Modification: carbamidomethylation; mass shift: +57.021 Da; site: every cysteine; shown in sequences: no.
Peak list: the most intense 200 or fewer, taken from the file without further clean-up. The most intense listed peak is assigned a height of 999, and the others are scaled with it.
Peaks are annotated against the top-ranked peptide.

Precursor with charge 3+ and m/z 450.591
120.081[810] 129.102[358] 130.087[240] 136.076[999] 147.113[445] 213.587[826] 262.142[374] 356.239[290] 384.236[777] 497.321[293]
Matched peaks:
- 120.081: imm(F)
- 129.102: y1-H2O+
- 130.087: y1-NH3+
- 136.076: imm(Y)
- 147.113: y1+
- 262.142: y2+
- 356.239: a3+
- 384.236: b3+
- 497.321: b4+
Putative peptide: INRLPLAYFDK
Probability: 90%
Lower-ranked matches: none
Modifications: none | Bonds covered: 4 of 10 | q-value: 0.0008 | Measured neutral mass: 1348.751 Da | Order not shown by the fragments: I1-R3, P5-F9

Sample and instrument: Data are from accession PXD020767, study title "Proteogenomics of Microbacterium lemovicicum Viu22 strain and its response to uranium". Origin (species): Microbacterium sp. LEw-1055. Recorded for this sample: strain: Viu22. The proteins had been digested by trypsin. The instrument used was Q Exactive HF.